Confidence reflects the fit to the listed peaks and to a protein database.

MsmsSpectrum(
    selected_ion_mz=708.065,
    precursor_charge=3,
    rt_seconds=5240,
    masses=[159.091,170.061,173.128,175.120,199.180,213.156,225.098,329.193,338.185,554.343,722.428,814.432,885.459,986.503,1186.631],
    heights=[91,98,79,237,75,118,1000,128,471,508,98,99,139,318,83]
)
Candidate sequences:
#1 SHLLTGLLTSITAMEPKPGR - firm
Modified residues: none | Elemental formula: C93H160N26O28S | Monoisotopic mass: 2121.1616 Da | Intensity explained: 87% | Bonds covered: 10 of 19 | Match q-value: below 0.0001 | Order taken from the database: S1-H2, L4-L7, L8-T9, S10-I11, M14-E15, P16-K17, P18-G19
Interpreted peaks:
175.120	y1
329.193	y3
554.343	y5
814.432	y7
885.459	y8
986.503	y9
1186.631	y11
225.098	b2
338.185	b3
722.428	b7

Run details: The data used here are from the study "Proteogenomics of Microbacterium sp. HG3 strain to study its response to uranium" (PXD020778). The sample was obtained from Microbacterium sp. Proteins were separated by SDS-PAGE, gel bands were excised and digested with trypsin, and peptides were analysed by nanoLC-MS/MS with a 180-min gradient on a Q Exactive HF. Sample details: strain: HG3. The protein sample was treated with trypsin for digestion. Instrument for these spectra: Q Exactive HF.